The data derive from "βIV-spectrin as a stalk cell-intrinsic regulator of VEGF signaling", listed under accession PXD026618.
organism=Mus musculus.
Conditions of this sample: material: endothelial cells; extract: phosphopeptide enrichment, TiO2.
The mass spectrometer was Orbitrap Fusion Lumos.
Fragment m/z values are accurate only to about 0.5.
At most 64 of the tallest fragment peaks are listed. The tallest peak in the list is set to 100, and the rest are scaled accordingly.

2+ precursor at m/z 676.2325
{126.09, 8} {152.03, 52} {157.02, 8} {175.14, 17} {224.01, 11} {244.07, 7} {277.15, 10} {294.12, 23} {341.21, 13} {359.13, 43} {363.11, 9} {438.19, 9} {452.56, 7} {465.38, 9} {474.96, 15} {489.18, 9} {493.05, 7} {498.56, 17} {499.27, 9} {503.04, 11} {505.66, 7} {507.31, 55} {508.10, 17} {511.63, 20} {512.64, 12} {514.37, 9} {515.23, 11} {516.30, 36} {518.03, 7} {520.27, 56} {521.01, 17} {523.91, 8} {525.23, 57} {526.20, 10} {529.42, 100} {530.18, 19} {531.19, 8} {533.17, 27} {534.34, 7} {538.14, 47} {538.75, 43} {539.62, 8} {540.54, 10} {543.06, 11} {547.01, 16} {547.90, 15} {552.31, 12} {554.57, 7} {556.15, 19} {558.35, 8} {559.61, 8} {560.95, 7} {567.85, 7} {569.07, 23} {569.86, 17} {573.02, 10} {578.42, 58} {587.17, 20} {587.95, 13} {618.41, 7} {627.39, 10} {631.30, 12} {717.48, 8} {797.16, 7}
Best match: RHS(ph)TS(ph)PS(ph)PSR
Assignment confidence: more likely than not, 75%
Competing matches: RHST(ph)S(ph)PS(ph)PSR (less likely, 15%)
Protein's organism: Mus musculus
Interpreted peaks (top candidate): [(157.02, "y1-H2O"), (175.14, "y1"), (244.07, "y2-H2O"), (277.15, "b2-NH3"), (294.12, "b2"), (341.21, "y3-H2O"), (359.13, "y3"), (363.11, "b3-H3PO4"), (525.23, "y5-H3PO4"), (529.42, "y8 2+"), (627.39, "prec-H3PO4 2+"), (631.30, "b5-H3PO4")]